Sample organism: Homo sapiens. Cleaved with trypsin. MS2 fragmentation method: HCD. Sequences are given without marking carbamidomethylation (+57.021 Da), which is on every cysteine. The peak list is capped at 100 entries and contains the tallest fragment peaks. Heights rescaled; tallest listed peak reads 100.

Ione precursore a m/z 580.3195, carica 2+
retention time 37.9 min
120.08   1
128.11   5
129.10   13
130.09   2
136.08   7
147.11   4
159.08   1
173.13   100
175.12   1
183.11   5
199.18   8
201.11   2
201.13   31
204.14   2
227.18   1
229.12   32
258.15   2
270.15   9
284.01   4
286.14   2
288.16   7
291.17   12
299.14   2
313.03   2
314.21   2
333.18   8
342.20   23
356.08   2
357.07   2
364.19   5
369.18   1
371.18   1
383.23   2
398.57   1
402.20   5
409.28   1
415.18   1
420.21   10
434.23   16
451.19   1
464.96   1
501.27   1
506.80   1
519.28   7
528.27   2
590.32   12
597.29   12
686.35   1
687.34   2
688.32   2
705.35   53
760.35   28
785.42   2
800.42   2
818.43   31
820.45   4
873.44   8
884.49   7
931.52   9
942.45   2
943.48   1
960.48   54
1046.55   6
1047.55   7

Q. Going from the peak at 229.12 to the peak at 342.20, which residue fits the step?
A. Spacing 113.08 -> leucine or isoleucine (L/I), residue mass 113.08.

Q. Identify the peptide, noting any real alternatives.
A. IDIIN(+0.98)AVESGK (confidence 0.99)

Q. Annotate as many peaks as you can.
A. y1 at 147.11 | y2 at 204.14 | y3 at 291.17 | y4 at 420.21 | y5 at 519.28 | y6 at 590.32 | y7 at 705.35 | y8 at 818.43 | y9 at 931.52 | y10 at 1046.55 | b2 at 229.12 | b3 at 342.20 | y1-18 at 129.10 | y1-17 at 130.09 | y4-18 at 402.20 | y5-18 at 501.27 | y7-18 at 687.34 | y7-17 at 688.32 | y8-18 at 800.42 | a2 at 201.13 | a3 at 314.21 | int(II-28) at 199.18 | int(II) at 227.18 | int(N(+0.98)AV) at 286.14 | int(N(+0.98)AVE) at 415.18 | y10 M+1 at 1047.55

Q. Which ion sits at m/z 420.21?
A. The annotation at m/z 420.21 is y4, which stands for the last 4 residues (ESGK), charge 1+.